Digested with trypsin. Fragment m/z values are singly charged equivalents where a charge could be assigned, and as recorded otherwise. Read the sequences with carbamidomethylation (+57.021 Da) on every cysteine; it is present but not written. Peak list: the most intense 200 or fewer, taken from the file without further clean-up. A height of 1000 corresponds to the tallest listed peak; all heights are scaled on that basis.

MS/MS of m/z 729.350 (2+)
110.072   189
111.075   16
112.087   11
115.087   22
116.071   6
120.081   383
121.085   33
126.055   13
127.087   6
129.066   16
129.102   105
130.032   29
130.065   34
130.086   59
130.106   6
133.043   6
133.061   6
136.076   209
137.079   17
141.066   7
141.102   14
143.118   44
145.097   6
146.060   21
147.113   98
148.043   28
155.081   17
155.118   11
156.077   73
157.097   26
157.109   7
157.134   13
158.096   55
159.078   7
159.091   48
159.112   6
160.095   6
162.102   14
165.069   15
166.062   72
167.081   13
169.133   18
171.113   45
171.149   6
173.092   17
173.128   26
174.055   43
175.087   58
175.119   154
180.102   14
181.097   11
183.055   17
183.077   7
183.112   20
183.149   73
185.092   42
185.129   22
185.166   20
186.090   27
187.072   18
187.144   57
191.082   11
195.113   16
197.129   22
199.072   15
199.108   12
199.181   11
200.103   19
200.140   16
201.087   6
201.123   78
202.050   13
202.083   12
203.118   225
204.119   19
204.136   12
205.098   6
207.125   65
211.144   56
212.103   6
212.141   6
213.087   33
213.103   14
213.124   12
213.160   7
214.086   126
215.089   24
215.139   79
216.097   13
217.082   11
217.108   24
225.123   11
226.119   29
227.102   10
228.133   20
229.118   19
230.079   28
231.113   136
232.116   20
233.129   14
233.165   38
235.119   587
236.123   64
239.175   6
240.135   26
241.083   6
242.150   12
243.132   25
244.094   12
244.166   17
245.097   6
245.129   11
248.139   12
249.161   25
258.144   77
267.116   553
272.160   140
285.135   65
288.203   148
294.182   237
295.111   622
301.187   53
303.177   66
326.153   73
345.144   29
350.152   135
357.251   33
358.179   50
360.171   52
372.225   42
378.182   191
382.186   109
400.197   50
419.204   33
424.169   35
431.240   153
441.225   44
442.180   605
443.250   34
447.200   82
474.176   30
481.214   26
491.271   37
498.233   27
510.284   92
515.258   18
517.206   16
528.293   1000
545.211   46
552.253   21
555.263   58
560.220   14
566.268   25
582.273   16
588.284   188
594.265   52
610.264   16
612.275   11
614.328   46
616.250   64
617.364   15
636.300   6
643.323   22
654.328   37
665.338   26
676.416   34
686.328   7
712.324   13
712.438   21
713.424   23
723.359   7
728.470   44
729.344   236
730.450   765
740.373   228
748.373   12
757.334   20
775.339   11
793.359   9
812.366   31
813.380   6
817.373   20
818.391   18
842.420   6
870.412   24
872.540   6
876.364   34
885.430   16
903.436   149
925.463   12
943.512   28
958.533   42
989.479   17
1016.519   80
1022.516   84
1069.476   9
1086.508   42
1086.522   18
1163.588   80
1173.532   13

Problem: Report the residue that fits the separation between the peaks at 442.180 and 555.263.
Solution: That is a gap of 113.083, so it matches leucine or isoleucine (L/I) (residue mass 113.084).

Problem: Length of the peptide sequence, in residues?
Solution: 11 residues long.

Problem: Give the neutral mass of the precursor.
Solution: Applying (m/z − 1.00728) × 2 yields 1456.685 Da.

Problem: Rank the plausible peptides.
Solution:
  M[Oxidation]FFLYPDPHFK	almost certain

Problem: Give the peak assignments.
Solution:
ion	m/z
y(4)	528.29
b(2)	295.11
b(3)	442.18
int PH	235.12
a(2)	267.12
imm F	120.08
y(2)	294.18
y(6)	740.37
imm Y	136.08
b(3)-64	378.18
imm H	110.07
y(3)	431.24
y(7)	903.44
b(2)-64	231.11
int PHF	382.19
y(1)-18	129.10
y(1)	147.11
y(4)-18	510.28
int PDPH	447.20
y(8)	1016.52
y(9)	1163.59
int HF	285.14
int PH-28	207.13
int PH iso1	236.12
y(1)-17	130.09
b(4)	555.26
int PDPHF	594.27
int PD-28	185.09
b(5)-64	654.33
b(3)-18	424.17
imm F iso1	121.09
int PD	213.09
y(5)	643.32
b(2)-64 iso1	232.12
imm Y iso1	137.08
imm H iso1	111.08
y(7)-18	885.43